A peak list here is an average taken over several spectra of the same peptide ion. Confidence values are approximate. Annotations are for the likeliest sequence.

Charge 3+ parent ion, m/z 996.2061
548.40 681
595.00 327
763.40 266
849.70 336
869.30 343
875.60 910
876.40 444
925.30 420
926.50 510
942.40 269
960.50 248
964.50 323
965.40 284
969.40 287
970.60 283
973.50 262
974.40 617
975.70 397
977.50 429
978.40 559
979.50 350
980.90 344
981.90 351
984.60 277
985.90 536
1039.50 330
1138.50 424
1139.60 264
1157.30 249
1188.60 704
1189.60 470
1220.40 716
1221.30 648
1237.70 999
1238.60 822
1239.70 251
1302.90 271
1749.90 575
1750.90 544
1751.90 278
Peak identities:
mz,ion
1237.70,b11
875.60,y15 2+
1238.60,b11 13C
1220.40,b22 2+
1188.60,y10
548.40,y4
974.40,y17 2+
1749.90,y15
1750.90,y15 13C
926.50,b8
1189.60,y10 13C
977.50,y8
1138.50,b10
925.30,y16 2+
1039.50,b9
595.00,y10 2+
1302.90,y23 2+
763.40,b7
1139.60,b10 13C
960.50,y8-NH3
Putative peptide: IRLPPGEYIVVPSTFEPNKEGDFLLR (0.90)
Mods: none; Chemical formula: C139H216N34O39; Backbone bonds with an ion: 9 of 25; Organism: Rattus norvegicus

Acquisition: Taxonomy: Rattus norvegicus. Frag. method: CID. Fragments were measured at unit resolution, so match them within 0.5 m/z.